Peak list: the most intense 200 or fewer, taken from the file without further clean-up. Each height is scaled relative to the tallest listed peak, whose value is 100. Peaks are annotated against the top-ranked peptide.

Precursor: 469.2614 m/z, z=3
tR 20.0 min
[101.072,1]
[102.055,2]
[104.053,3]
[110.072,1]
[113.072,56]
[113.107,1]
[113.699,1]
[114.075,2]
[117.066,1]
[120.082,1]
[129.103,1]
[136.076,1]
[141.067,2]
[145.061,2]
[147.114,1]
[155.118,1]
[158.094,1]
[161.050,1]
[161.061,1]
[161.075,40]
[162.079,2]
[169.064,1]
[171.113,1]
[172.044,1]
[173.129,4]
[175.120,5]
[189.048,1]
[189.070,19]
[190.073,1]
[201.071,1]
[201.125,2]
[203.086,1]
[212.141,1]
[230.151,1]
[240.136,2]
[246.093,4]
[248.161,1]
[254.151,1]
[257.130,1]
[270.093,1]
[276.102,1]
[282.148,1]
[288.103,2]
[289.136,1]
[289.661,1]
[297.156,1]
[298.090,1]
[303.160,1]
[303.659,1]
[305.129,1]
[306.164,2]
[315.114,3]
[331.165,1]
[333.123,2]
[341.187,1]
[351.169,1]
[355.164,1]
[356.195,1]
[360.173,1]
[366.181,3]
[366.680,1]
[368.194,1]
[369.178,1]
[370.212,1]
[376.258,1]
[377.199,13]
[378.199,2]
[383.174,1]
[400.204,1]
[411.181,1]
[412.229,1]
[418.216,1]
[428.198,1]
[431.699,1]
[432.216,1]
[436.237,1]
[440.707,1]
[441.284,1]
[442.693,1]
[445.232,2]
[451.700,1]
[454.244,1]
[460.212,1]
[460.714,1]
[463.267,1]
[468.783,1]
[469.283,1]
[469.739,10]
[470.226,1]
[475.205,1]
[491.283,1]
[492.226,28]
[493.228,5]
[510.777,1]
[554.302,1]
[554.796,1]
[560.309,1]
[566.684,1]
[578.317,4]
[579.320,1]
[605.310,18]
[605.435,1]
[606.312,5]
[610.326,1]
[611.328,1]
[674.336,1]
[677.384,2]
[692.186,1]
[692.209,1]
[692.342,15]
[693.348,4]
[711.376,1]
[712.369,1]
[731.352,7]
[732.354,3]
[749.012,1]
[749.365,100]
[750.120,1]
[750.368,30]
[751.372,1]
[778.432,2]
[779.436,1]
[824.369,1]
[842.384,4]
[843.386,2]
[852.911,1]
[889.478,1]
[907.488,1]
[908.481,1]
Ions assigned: 101.072 a1, 102.055 E immonium, 129.103 y1-H2O, 147.114 y1, 158.094 a2, 169.064 b2-NH3, 230.151 y2-H2O, 248.161 y2, 282.148 b3-NH3, 289.661 y5++, 368.194 b4-H2O, 369.178 b4-NH3, 376.258 y3, 445.232 y8-H2O++, 454.244 y8++, 491.283 y4, 510.777 y9++, 554.302 y10++, 560.309 y5-H2O, 578.317 y5, 579.320 y5 isotope, 610.326 b6-H2O, 611.328 b6-H2O isotope, 677.384 y6, 711.376 b7-H2O, 778.432 y7, 779.436 y7 isotope, 889.478 y8-H2O, 907.488 y8
Plausible peptides:
  QGLSLETVSDKTK - 90%
Formula: C59H104N16O23; Calculated monoisotopic mass: 1404.7460 Da; Precursor mass error: +11.6 ppm; Share of listed intensity explained: 6%; Backbone bonds with an ion: 10 of 12; From protein: DUF4115 domain-containing protein (C3Y92_09955, A0A4P6HNC2); Protein positions: 17-29; Observed mass: 1404.762 Da; Residues whose order the peaks leave open: Q1-L3
Probable second peptide in the scan: GMGSIDAMR (2+), giving 175.120 y1, 189.070 b2, 246.093 b3, 306.164 y2, 333.123 b4, 377.199 y3, 492.226 y4, 605.310 y5, 692.342 y6, 749.365 y7

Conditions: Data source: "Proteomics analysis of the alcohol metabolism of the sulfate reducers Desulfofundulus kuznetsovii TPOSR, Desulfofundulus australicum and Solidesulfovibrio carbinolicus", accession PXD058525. Experimental condition: material: cells; genotype: wild type; treatment: electron donor: methanol; dose: 20 mM; medium: sulfate basal medium with cobalt and vitamin B12; time: mid-exponential phase. Cleavage enzyme: trypsin. The measurements used Orbitrap Exploris 480 as the mass spectrometer and HCD for fragmentation.